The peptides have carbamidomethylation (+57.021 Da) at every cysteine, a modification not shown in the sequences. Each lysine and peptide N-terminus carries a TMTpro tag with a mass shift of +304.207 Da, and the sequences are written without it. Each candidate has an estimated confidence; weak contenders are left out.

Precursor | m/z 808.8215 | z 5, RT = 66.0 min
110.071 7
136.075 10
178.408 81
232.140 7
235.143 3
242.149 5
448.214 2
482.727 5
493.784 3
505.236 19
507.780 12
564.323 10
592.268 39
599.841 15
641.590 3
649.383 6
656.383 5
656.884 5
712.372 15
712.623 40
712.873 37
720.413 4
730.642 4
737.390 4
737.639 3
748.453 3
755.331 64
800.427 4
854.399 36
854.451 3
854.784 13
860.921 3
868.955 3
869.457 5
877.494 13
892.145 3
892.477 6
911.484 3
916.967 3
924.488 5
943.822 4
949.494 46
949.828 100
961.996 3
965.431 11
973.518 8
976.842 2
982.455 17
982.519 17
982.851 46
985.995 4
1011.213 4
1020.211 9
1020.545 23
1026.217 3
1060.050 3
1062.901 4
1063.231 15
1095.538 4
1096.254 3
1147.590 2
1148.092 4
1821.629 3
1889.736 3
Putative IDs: {"AATTVEHLAIQCHWSQRPAVIGDVLQVYSGSEGR": "confident, 99%"}
PTMs: only the fixed ones
Formula: C170[13C]7H280N50[15N]2O54S
Precursor error: +1.3 ppm
Intensity explained: 70%
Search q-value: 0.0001
Observed mass: 4039.071 Da
Order not shown by the fragments: A1-T4, S15-R17, P18-V20, G22-D23, S31-E32, G33-R34
Fragment ions: y2 at 232.140; y4 at 448.214; y5 at 505.236; y6 at 592.268; y7 at 755.331; y8 at 854.399; y9 at 982.455; y10 at 1095.538; b4 at 649.383; b5 at 748.453; b6 at 877.494; b7²⁺ at 507.780; b8²⁺ at 564.323; b9²⁺ at 599.841; b10²⁺ at 656.383; b11²⁺ at 720.413; b12²⁺ at 800.427; b13²⁺ at 868.955; b14²⁺ at 961.996; b17²⁺ at 1147.590; b20³⁺ at 854.451; b21³⁺ at 892.145; b23³⁺ at 949.494; b24³⁺ at 982.519; b25³⁺ at 1020.211; b26³⁺ at 1062.901; y9-NH3 at 965.431; y9-H2O²⁺ at 482.727; internal IQ at 242.149; imm. H at 110.071; imm. Y at 136.075; b10²⁺ 13C at 656.884; b13²⁺ 13C at 869.457; b21³⁺ 13C at 892.477; b23³⁺ 13C at 949.828; b24³⁺ 13C at 982.851; b25³⁺ 13C at 1020.545; b26³⁺ 13C at 1063.231; b17²⁺ 13C at 1148.092

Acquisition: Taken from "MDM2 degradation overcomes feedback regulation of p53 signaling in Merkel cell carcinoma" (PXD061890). The sample originates from Homo sapiens. The protease here was trypsin. Fragmentation was carried out by HCD, with Orbitrap Fusion Lumos as the instrument.